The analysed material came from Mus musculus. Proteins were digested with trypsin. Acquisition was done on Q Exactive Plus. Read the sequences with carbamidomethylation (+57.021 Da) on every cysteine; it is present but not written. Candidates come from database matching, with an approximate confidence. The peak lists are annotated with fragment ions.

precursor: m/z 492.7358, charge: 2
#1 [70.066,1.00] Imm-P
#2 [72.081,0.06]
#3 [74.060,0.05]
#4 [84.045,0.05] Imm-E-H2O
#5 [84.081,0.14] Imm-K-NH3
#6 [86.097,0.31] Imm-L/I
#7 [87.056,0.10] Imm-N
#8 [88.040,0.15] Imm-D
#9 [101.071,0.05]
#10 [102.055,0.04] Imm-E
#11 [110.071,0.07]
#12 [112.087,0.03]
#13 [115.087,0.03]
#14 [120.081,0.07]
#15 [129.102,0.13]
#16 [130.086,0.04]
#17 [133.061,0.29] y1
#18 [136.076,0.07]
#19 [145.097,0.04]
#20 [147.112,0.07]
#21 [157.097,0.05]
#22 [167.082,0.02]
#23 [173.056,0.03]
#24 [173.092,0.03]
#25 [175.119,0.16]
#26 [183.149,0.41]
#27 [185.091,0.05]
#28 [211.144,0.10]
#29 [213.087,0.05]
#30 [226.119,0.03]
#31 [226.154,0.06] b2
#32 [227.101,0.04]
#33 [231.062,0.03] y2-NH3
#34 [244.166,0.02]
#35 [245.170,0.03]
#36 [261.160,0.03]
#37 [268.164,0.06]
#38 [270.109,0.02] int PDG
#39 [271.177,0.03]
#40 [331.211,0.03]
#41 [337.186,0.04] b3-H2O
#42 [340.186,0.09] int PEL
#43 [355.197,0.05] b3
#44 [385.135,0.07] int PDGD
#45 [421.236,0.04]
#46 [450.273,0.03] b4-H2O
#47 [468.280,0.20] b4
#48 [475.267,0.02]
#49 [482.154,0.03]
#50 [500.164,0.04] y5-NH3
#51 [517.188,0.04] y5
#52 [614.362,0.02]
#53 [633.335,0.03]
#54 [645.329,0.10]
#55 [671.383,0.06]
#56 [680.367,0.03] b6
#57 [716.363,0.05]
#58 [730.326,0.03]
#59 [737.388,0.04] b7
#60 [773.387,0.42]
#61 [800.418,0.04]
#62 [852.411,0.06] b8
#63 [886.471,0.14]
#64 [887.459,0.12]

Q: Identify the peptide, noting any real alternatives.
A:
1. KPELPDGDN, 0.99

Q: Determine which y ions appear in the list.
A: y1 and y5.

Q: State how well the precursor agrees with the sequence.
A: Theoretical m/z 492.7353; mass error +1.1 ppm.

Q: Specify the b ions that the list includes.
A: b2, b3, b4, b6, b7 and b8.